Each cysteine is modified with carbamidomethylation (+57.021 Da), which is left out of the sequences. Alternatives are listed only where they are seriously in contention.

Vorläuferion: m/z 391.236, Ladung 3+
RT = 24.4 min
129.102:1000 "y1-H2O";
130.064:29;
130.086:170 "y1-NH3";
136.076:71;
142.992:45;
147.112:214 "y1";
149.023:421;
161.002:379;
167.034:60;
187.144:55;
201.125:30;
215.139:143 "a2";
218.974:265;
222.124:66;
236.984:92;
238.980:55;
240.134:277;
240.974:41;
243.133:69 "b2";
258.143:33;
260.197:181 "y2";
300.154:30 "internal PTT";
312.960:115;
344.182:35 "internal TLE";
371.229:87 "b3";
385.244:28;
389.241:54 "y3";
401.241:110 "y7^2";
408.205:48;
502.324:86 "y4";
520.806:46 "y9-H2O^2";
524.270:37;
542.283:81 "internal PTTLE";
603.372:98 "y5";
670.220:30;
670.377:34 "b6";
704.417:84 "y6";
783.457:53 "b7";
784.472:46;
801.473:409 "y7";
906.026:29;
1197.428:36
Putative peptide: LEKPTTLELK (very strong)
Theoretical neutral mass: 1170.6860 Da
Explained intensity: 57%
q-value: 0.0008
Precursor neutral mass: 1170.686 Da
Specificity: one end was not made by the enzyme
Residues whose order the peaks leave open: L1-E2

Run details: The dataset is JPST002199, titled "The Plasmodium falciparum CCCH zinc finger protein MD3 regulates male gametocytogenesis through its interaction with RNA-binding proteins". The protease used was trypsin. Spectra were acquired by HCD fragmentation.